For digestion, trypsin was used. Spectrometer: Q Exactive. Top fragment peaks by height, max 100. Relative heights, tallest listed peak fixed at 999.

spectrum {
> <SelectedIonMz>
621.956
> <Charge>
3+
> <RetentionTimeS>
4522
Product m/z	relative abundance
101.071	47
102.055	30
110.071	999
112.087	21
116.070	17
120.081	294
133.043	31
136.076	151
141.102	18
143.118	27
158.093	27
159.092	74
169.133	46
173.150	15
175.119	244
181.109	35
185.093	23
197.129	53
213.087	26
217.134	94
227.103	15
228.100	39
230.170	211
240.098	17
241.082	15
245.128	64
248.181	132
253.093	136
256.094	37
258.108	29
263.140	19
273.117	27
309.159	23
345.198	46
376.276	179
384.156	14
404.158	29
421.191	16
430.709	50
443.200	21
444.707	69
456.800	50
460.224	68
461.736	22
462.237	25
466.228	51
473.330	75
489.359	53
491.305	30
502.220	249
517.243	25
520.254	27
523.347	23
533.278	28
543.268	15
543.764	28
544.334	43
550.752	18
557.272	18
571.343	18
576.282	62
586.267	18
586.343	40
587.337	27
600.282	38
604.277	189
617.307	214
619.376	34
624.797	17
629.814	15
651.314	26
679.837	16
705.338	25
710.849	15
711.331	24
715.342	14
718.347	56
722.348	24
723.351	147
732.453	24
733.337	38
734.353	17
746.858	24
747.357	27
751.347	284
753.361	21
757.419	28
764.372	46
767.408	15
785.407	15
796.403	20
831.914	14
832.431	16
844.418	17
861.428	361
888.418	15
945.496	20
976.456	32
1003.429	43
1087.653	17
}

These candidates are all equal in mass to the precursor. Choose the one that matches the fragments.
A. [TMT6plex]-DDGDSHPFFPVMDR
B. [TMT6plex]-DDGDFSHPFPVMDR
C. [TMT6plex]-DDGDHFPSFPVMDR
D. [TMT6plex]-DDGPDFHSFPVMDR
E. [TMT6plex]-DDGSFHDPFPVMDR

The answer is E.

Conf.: firm, 99%
Matched peaks: 175.119 = y1, 421.191 = y3, 520.254 = y4, 617.307 = y5, 309.159 = y5^2, 764.372 = y6, 861.428 = y7, 976.456 = y8, 345.198 = b1, 460.224 = b2, 517.243 = b3, 604.277 = b4, 751.347 = b5, 444.707 = b6^2, 1003.429 = b7, 502.220 = b7^2, 550.752 = b8^2, 722.348 = b11^2, 158.093 = y1-NH3, 273.117 = y2-NH3, 404.158 = y3-NH3, 600.282 = y5-NH3, 747.357 = y6-NH3, 586.267 = b4-H2O, 733.337 = b5-H2O, 576.282 = a4, 723.351 = a5, 169.133 = PV-CO internal, 185.093 = DP-CO internal, 197.129 = PV internal, 213.087 = DP internal, 217.134 = PF-CO internal, 245.128 = PF internal, 253.093 = HD internal, 110.071 = imm(H), 112.087 = imm(R-NH3), 120.081 = imm(F), 230.170 = tag ion